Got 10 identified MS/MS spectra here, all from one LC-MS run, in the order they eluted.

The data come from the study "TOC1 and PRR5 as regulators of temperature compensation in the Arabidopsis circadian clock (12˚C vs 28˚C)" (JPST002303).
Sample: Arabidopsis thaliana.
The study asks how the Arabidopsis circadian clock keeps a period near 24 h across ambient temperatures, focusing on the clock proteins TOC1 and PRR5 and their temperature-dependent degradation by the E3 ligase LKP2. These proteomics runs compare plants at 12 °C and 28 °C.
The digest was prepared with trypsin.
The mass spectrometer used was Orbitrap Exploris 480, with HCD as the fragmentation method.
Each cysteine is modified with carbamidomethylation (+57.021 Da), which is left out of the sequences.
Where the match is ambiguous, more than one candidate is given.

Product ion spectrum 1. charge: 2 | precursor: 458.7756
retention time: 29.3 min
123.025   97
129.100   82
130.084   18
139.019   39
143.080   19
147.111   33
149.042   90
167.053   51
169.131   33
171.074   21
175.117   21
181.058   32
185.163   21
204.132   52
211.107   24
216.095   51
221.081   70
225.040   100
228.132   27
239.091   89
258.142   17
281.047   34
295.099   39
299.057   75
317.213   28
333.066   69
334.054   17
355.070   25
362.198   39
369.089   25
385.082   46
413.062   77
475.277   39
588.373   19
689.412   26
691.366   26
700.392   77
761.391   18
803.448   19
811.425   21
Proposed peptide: LNTILSQK - strong
Calculated monoisotopic mass: 915.5389 Da
Interpreted peaks:
123.025   97 [?]
129.100   82 [y1-H2O+]
130.084   18 [y1-NH3+]
139.019   39 [?]
143.080   19 [?]
147.111   33 [y1+]
149.042   90 [?]
167.053   51 [?]
169.131   33 [?]
171.074   21 [?]
175.117   21 [?]
181.058   32 [?]
185.163   21 [?]
204.132   52 [?]
211.107   24 [b2-NH3+]
216.095   51 [?]
221.081   70 [?]
225.040   100 [?]
228.132   27 [b2+]
239.091   89 [?]
258.142   17 [y2-NH3+]
281.047   34 [?]
295.099   39 [?]
299.057   75 [?]
317.213   28 [?]
333.066   69 [?]
334.054   17 [?]
355.070   25 [?]
362.198   39 [y3+]
369.089   25 [?]
385.082   46 [?]
413.062   77 [?]
475.277   39 [y4+]
588.373   19 [y5+]
689.412   26 [y6+]
691.366   26 [?]
700.392   77 [?]
761.391   18 [?]
803.448   19 [y7+]
811.425   21 [?]

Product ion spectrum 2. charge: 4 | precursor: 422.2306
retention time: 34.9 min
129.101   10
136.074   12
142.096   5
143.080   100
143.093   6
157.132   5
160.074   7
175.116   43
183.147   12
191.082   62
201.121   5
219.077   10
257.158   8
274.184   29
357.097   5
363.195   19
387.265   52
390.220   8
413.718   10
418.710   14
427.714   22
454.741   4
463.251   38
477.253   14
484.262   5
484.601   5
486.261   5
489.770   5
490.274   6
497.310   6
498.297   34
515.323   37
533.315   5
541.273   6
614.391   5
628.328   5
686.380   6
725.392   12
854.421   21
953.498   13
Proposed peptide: SMPIRKDDEVQIVR - strong
Calculated monoisotopic mass: 1684.8930 Da
Interpreted peaks:
129.101   10 [?]
136.074   12 [?]
142.096   5 [?]
143.080   100 [?]
143.093   6 [?]
157.132   5 [?]
160.074   7 [?]
175.116   43 [y1+]
183.147   12 [?]
191.082   62 [a2+]
201.121   5 [?]
219.077   10 [b2+]
257.158   8 [y2-NH3+]
274.184   29 [y2+]
357.097   5 [?]
363.195   19 [?]
387.265   52 [y3+]
390.220   8 [?]
413.718   10 [?]
418.710   14 [?]
427.714   22 [?]
454.741   4 [?]
463.251   38 [?]
477.253   14 [?]
484.262   5 [?]
484.601   5 [?]
486.261   5 [?]
489.770   5 [?]
490.274   6 [?]
497.310   6 [y4-H2O+]
498.297   34 [y4-NH3+]
515.323   37 [y4+]
533.315   5 [?]
541.273   6 [?]
614.391   5 [y5+]
628.328   5 [?]
686.380   6 [?]
725.392   12 [?]
854.421   21 [?]
953.498   13 [?]

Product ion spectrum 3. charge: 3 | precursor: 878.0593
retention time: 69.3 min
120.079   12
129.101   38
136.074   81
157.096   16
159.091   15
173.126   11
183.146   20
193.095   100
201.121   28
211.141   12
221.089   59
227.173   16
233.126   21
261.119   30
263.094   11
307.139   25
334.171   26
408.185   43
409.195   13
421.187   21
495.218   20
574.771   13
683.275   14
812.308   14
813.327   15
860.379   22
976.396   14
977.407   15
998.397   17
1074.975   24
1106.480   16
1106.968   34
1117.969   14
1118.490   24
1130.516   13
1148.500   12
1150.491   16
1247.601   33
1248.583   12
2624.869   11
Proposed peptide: GYISPYFVTDSEKM[Oxidation]SVEFDNCK - strong
Calculated monoisotopic mass: 2631.1509 Da
Interpreted peaks:
120.079   12 [F immonium]
129.101   38 [y1-H2O+]
136.074   81 [Y immonium]
157.096   16 [?]
159.091   15 [?]
173.126   11 [?]
183.146   20 [?]
193.095   100 [a2+]
201.121   28 [?]
211.141   12 [?]
221.089   59 [b2+]
227.173   16 [?]
233.126   21 [?]
261.119   30 [?]
263.094   11 [?]
307.139   25 [y2+]
334.171   26 [b3+]
408.185   43 [internal PYF]
409.195   13 [?]
421.187   21 [y3+]
495.218   20 [internal SPYF]
574.771   13 [?]
683.275   14 [y5+]
812.308   14 [y6+]
813.327   15 [?]
860.379   22 [?]
976.396   14 [?]
977.407   15 [?]
998.397   17 [y8+]
1074.975   24 [?]
1106.480   16 [b19++]
1106.968   34 [?]
1117.969   14 [?]
1118.490   24 [?]
1130.516   13 [?]
1148.500   12 [?]
1150.491   16 [?]
1247.601   33 [?]
1248.583   12 [?]
2624.869   11 [?]

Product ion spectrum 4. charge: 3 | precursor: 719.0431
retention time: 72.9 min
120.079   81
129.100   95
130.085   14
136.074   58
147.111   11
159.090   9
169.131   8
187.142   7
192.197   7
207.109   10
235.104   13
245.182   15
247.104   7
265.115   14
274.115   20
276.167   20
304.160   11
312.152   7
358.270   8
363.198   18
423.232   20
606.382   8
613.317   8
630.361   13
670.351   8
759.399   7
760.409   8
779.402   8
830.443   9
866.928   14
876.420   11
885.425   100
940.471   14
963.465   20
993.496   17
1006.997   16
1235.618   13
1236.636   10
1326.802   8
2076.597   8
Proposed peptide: FKFPVDSVELYAEKVNNR - strong
Calculated monoisotopic mass: 2154.1110 Da
Interpreted peaks:
120.079   81 [F immonium]
129.100   95 [?]
130.085   14 [?]
136.074   58 [Y immonium]
147.111   11 [?]
159.090   9 [?]
169.131   8 [?]
187.142   7 [?]
192.197   7 [?]
207.109   10 [?]
235.104   13 [?]
245.182   15 [?]
247.104   7 [?]
265.115   14 [?]
274.115   20 [?]
276.167   20 [b2+]
304.160   11 [?]
312.152   7 [internal PVD]
358.270   8 [?]
363.198   18 [?]
423.232   20 [b3+]
606.382   8 [?]
613.317   8 [?]
630.361   13 [y5+]
670.351   8 [?]
759.399   7 [y6+]
760.409   8 [?]
779.402   8 [?]
830.443   9 [y7+]
866.928   14 [y15++]
876.420   11 [?]
885.425   100 [?]
940.471   14 [y16++]
963.465   20 [?]
993.496   17 [y8+]
1006.997   16 [?]
1235.618   13 [y10+]
1236.636   10 [?]
1326.802   8 [?]
2076.597   8 [?]

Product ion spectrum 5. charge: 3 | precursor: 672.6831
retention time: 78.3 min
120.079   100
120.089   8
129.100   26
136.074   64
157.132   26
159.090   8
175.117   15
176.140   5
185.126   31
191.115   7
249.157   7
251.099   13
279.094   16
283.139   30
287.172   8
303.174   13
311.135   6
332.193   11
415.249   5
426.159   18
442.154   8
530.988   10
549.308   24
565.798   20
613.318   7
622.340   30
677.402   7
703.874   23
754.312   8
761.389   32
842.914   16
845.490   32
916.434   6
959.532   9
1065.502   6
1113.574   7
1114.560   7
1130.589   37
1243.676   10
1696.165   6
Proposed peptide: LAFYDYIGNNPAKGGLFR - very strong
Calculated monoisotopic mass: 2015.0265 Da
Interpreted peaks:
120.079   100 [F immonium]
120.089   8 [?]
129.100   26 [?]
136.074   64 [Y immonium]
157.132   26 [a2+]
159.090   8 [?]
175.117   15 [y1+]
176.140   5 [?]
185.126   31 [b2+]
191.115   7 [?]
249.157   7 [?]
251.099   13 [internal YD-CO]
279.094   16 [internal YD]
283.139   30 [internal NPA]
287.172   8 [?]
303.174   13 [?]
311.135   6 [internal FY]
332.193   11 [b3+]
415.249   5 [?]
426.159   18 [internal FYD]
442.154   8 [internal YDY]
530.988   10 [?]
549.308   24 [y5+]
565.798   20 [y11++]
613.318   7 [?]
622.340   30 [y12++]
677.402   7 [y6+]
703.874   23 [y13++]
754.312   8 [?]
761.389   32 [y14++]
842.914   16 [y15++]
845.490   32 [y8+]
916.434   6 [?]
959.532   9 [y9+]
1065.502   6 [?]
1113.574   7 [y11-NH3+]
1114.560   7 [?]
1130.589   37 [y11+]
1243.676   10 [y12+]
1696.165   6 [?]

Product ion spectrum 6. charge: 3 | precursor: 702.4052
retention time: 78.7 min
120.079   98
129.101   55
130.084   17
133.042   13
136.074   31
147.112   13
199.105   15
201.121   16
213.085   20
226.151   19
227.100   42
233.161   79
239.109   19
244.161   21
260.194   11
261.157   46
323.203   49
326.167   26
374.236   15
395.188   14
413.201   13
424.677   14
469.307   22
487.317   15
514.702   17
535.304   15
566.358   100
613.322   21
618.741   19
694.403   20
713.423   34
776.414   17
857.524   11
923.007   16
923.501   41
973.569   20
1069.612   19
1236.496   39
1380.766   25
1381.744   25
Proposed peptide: LFLLTHPDVPDIEKVQLK - strong
Calculated monoisotopic mass: 2104.1932 Da
Interpreted peaks:
120.079   98 [F immonium]
129.101   55 [y1-H2O+]
130.084   17 [y1-NH3+]
133.042   13 [?]
136.074   31 [?]
147.112   13 [y1+]
199.105   15 [?]
201.121   16 [?]
213.085   20 [?]
226.151   19 [?]
227.100   42 [?]
233.161   79 [a2+]
239.109   19 [?]
244.161   21 [y4++]
260.194   11 [y2+]
261.157   46 [b2+]
323.203   49 [?]
326.167   26 [internal PDI]
374.236   15 [b3+]
395.188   14 [?]
413.201   13 [?]
424.677   14 [?]
469.307   22 [b4-H2O+]
487.317   15 [y4+]
514.702   17 [?]
535.304   15 [y9++]
566.358   100 [?]
613.322   21 [?]
618.741   19 [?]
694.403   20 [?]
713.423   34 [?]
776.414   17 [?]
857.524   11 [y7+]
923.007   16 [y16++]
923.501   41 [b16++]
973.569   20 [?]
1069.612   19 [y9+]
1236.496   39 [?]
1380.766   25 [y12+]
1381.744   25 [?]

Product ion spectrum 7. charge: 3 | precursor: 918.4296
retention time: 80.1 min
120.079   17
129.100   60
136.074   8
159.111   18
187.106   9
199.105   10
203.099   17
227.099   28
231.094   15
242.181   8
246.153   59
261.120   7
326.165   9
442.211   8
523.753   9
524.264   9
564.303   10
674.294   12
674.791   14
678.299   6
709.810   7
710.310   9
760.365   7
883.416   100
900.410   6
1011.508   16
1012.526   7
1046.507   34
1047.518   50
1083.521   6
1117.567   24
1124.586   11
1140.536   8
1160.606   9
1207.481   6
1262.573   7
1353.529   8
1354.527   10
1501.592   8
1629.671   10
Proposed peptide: TEDQDAFERDFFQLKPYYVDAR - strong
Calculated monoisotopic mass: 2752.2769 Da
Interpreted peaks:
120.079   17 [F immonium]
129.100   60 [?]
136.074   8 [Y immonium]
159.111   18 [?]
187.106   9 [?]
199.105   10 [?]
203.099   17 [a2+]
227.099   28 [?]
231.094   15 [b2+]
242.181   8 [internal LK]
246.153   59 [y2+]
261.120   7 [internal PY]
326.165   9 [?]
442.211   8 [y7++]
523.753   9 [?]
524.264   9 [?]
564.303   10 [?]
674.294   12 [?]
674.791   14 [?]
678.299   6 [?]
709.810   7 [?]
710.310   9 [?]
760.365   7 [?]
883.416   100 [y7+]
900.410   6 [?]
1011.508   16 [y8+]
1012.526   7 [?]
1046.507   34 [?]
1047.518   50 [y16++]
1083.521   6 [?]
1117.567   24 [?]
1124.586   11 [y9+]
1140.536   8 [y18++]
1160.606   9 [?]
1207.481   6 [b10+]
1262.573   7 [?]
1353.529   8 [?]
1354.527   10 [b11+]
1501.592   8 [b12+]
1629.671   10 [b13+]

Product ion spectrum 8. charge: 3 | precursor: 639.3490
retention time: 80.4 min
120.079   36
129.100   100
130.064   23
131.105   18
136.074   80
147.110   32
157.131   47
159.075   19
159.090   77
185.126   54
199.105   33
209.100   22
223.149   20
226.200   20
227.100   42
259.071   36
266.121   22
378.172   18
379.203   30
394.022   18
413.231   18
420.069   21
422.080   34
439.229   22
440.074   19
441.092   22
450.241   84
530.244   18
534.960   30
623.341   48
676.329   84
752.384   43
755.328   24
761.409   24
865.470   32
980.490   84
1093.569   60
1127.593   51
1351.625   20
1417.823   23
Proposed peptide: AHGLAPEIPEDLYHLIK - strong
Calculated monoisotopic mass: 1915.0203 Da
Interpreted peaks:
120.079   36 [?]
129.100   100 [y1-H2O+]
130.064   23 [?]
131.105   18 [?]
136.074   80 [Y immonium]
147.110   32 [y1+]
157.131   47 [?]
159.075   19 [?]
159.090   77 [?]
185.126   54 [?]
199.105   33 [?]
209.100   22 [b2+]
223.149   20 [?]
226.200   20 [?]
227.100   42 [?]
259.071   36 [?]
266.121   22 [b3+]
378.172   18 [?]
379.203   30 [b4+]
394.022   18 [?]
413.231   18 [?]
420.069   21 [?]
422.080   34 [?]
439.229   22 [?]
440.074   19 [?]
441.092   22 [?]
450.241   84 [b5+]
530.244   18 [?]
534.960   30 [?]
623.341   48 [?]
676.329   84 [b7+]
752.384   43 [?]
755.328   24 [internal PEDLYH]
761.409   24 [?]
865.470   32 [?]
980.490   84 [?]
1093.569   60 [?]
1127.593   51 [y9+]
1351.625   20 [?]
1417.823   23 [?]

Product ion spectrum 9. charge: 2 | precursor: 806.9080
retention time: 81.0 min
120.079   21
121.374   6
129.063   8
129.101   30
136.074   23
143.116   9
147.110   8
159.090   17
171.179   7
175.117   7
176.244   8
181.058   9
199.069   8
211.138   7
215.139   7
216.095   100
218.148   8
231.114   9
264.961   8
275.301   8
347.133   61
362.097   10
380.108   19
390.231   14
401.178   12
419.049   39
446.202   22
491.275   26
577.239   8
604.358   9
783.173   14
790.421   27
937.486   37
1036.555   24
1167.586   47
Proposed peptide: TNMVMVFGEITTAAK - very strong
Calculated monoisotopic mass: 1611.8001 Da
Interpreted peaks:
120.079   21 [F immonium]
121.374   6 [?]
129.063   8 [?]
129.101   30 [y1-H2O+]
136.074   23 [?]
143.116   9 [?]
147.110   8 [y1+]
159.090   17 [?]
171.179   7 [?]
175.117   7 [?]
176.244   8 [?]
181.058   9 [?]
199.069   8 [b2-NH3+]
211.138   7 [?]
215.139   7 [?]
216.095   100 [b2+]
218.148   8 [y2+]
231.114   9 [internal MV]
264.961   8 [?]
275.301   8 [?]
347.133   61 [b3+]
362.097   10 [?]
380.108   19 [?]
390.231   14 [y4+]
401.178   12 [?]
419.049   39 [?]
446.202   22 [b4+]
491.275   26 [y5+]
577.239   8 [b5+]
604.358   9 [y6+]
783.173   14 [?]
790.421   27 [y8+]
937.486   37 [y9+]
1036.555   24 [y10+]
1167.586   47 [y11+]

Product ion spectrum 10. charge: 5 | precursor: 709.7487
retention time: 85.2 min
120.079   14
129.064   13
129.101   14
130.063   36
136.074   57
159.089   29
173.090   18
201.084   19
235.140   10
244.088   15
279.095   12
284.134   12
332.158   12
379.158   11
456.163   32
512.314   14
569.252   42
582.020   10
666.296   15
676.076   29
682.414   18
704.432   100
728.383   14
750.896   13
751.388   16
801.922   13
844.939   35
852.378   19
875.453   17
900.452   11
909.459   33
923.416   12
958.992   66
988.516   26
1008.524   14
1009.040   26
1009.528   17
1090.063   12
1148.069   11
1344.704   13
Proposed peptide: NPEDIPWAEAGADYVVESTGVFTDKDKAAAHLK - strong
Calculated monoisotopic mass: 3543.7158 Da
Interpreted peaks:
120.079   14 [F immonium]
129.064   13 [internal AG]
129.101   14 [y1-H2O+]
130.063   36 [?]
136.074   57 [Y immonium]
159.089   29 [W immonium]
173.090   18 [internal AE-CO]
201.084   19 [internal AE]
235.140   10 [?]
244.088   15 [internal GAD]
279.095   12 [internal DY]
284.134   12 [internal PW]
332.158   12 [?]
379.158   11 [?]
456.163   32 [b4+]
512.314   14 [?]
569.252   42 [b5+]
582.020   10 [?]
666.296   15 [b6+]
676.076   29 [?]
682.414   18 [?]
704.432   100 [?]
728.383   14 [?]
750.896   13 [y14++]
751.388   16 [?]
801.922   13 [?]
844.939   35 [y16++]
852.378   19 [b7+]
875.453   17 [?]
900.452   11 [y17-H2O++]
909.459   33 [y17++]
923.416   12 [b8+]
958.992   66 [y18++]
988.516   26 [?]
1008.524   14 [y19++]
1009.040   26 [?]
1009.528   17 [?]
1090.063   12 [y20++]
1148.069   11 [?]
1344.704   13 [y12+]